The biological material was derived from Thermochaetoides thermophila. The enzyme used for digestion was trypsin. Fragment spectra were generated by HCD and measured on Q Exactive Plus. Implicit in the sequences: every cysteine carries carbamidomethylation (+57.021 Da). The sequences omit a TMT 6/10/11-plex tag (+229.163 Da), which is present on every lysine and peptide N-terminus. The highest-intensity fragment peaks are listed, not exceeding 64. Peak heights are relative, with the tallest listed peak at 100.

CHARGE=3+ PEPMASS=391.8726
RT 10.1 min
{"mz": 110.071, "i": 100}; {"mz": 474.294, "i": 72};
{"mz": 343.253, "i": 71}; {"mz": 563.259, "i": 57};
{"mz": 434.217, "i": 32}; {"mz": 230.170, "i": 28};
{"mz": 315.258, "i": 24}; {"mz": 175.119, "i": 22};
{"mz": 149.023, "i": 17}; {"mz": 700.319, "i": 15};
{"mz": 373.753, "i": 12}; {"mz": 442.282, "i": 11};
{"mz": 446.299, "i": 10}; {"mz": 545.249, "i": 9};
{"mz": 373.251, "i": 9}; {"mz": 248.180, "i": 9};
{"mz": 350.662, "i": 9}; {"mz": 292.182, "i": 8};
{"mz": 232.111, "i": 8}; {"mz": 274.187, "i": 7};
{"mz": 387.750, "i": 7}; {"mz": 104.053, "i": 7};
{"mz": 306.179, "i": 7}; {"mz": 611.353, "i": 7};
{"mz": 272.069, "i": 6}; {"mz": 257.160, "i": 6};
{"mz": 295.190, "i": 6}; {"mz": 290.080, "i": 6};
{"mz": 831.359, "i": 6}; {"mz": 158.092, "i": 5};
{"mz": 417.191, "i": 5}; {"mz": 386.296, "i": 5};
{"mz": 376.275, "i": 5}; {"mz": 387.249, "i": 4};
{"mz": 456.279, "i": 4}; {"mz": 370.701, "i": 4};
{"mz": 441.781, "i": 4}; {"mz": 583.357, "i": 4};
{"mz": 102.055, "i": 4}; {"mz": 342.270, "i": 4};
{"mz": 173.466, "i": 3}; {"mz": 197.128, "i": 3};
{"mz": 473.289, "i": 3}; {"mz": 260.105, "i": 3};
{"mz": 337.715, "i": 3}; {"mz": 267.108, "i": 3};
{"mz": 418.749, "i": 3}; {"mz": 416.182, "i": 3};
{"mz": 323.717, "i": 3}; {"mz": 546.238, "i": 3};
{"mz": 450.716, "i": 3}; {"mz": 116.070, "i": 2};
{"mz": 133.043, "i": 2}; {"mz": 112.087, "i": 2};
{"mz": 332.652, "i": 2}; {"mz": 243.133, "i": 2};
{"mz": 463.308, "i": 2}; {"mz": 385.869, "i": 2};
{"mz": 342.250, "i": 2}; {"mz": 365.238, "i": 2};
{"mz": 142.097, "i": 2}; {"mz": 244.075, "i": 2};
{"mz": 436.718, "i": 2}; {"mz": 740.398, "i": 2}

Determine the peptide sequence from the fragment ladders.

With m/z 391.8726 and charge 3+, the precursor has a neutral mass of 1172.596 Da.

We read the y series from the C-terminus, starting from water plus a proton (19.018):
y1 175.119: +156.101 = R
y2 274.187: +99.068 = V
y3 434.217: +160.030 = C(+57.02)
y4 563.259: +129.042 = E
y5 700.319: +137.060 = H
y6 831.359: +131.040 = M
Last y -> MH+ (whole peptide): 342.24 = L/I with the terminal +229.16

b ions in order from the N-terminus, measured from a proton (1.007):
b1 343.253: +342.246 = L/I with the terminal +229.16
b2 474.294: +131.041 = M
b3 611.353: +137.059 = H
b4 740.398: +129.045 = E
The whole peptide (MH+ - H2O) lies 415.19 above the last b ion, matching an unresolved gap

The matching sequence is IMHECVR, which has a calculated mass of 1172.600 Da. Caveat: nothing in these steps tells L from I.

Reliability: 99%
Marked peaks: 102.06 is imm E, 104.05 is imm M, 110.07 is imm H, 112.09 is imm R-17, 133.04 is imm C(cam), 158.09 is y1-17, 175.12 is y1, 230.17 is whole tag, 232.11 is internal CV-28, 257.16 is y2-17, 260.11 is internal CV, 267.11 is internal HE, 272.07 is internal EC-18, 274.19 is y2, 290.08 is internal EC, 306.18 is b3(2+), 315.26 is a1, 343.25 is b1, 350.66 is y5(2+), 370.70 is b4(2+), 385.87 is precursor-18(3+), 416.18 is y6(2+), 417.19 is y3-17, 434.22 is y3, 446.30 is a2, 450.72 is b5(2+), 456.28 is b2-18, 474.29 is b2, 545.25 is y4-18, 546.24 is y4-17, 563.26 is y4, 583.36 is a3, 611.35 is b3, 700.32 is y5, 740.40 is b4, 831.36 is y6